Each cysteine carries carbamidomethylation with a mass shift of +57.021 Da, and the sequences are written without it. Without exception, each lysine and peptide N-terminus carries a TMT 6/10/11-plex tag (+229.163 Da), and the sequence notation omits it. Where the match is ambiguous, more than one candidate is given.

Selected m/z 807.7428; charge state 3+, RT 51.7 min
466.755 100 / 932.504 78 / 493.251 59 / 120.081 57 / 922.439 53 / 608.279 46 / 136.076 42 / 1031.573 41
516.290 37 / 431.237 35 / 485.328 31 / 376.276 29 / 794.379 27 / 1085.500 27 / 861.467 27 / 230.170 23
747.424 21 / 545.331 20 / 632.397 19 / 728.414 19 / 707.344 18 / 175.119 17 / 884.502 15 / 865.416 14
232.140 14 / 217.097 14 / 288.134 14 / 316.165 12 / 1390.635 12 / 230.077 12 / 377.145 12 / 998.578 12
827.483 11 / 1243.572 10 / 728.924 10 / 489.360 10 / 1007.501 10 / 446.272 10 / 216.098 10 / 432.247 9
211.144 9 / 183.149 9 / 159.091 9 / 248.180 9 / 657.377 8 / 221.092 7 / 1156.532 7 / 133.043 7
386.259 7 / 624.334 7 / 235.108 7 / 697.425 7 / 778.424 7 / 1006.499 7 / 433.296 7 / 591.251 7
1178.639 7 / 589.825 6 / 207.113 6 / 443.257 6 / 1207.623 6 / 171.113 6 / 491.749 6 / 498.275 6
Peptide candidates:
  GVVFDNAVFSAYGASVN[Deamidated]GNFR (firm)
Chemical formula: C107[13C]4H162N27[15N]O33
Cleavages seen: 17 of 20
Neutral mass: 2420.207 Da
Fragment ions:
mz,ion
932.504,b7
493.251,y4
120.081,immonium F
922.439,y9
608.279,y5
136.076,immonium Y
1031.573,b8
485.328,b3
794.379,y7
1085.500,y10
861.467,b6
230.170,whole tag
747.424,b5
632.397,b4
707.344,y6
175.119,y1
865.416,y8
217.097,internal FS-H2O
1390.635,y13
230.077,internal DN
377.145,internal FDN
1243.572,y12
216.098,internal GAS
221.092,internal YG
1156.532,y11
386.259,b2
235.108,internal FS
591.251,y5-NH3
1178.639,b9
207.113,internal FS-CO
171.113,internal AV

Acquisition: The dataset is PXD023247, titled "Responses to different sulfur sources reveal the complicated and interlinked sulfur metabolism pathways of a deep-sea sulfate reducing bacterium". Species: Oceanidesulfovibrio marinus. Sample details: run type: fraction series; strain: CS1; material: cells. Protein cleavage by trypsin. Measured on Q Exactive Plus (HCD).